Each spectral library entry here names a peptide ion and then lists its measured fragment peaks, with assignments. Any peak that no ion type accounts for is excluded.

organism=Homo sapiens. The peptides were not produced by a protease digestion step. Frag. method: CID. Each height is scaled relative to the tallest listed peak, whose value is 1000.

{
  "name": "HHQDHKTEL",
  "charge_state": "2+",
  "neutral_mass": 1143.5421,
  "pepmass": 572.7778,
  "mzs": [275.124,442.704,495.242,498.226,504.248,507.231,518.209,627.349,655.270,742.359,852.419,853.405],
  "intensities": [486,275,502,505,613,1000,785,460,320,327,478,433],
  "assignment": ["b2","b7(2+)","y8-H2O(2+)","b8-H2O(2+)","y8(2+)","b8(2+)","b4","y5","b5","y6","y7-H2O","y7-NH3"]
}
Estimated confidence: confident

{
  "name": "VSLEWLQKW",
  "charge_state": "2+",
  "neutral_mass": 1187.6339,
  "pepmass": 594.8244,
  "mzs": [205.096,282.180,333.191,370.245,429.234,444.223,461.248,501.774,556.321,574.332,615.314,710.388,728.397,760.416,838.442,856.449,889.456,984.549,1002.541],
  "intensities": [187,39,210,37,147,52,145,134,43,228,52,57,150,239,140,602,175,1000,132],
  "assignment": ["y1","b3-H2O","y2","int LQK","b4","y3-NH3","y3","y7(2+)","y4-H2O","y4","b5","b6-H2O","b6","y5","b7-H2O","b7","y6","b8","y7"]
}
Estimated confidence: confident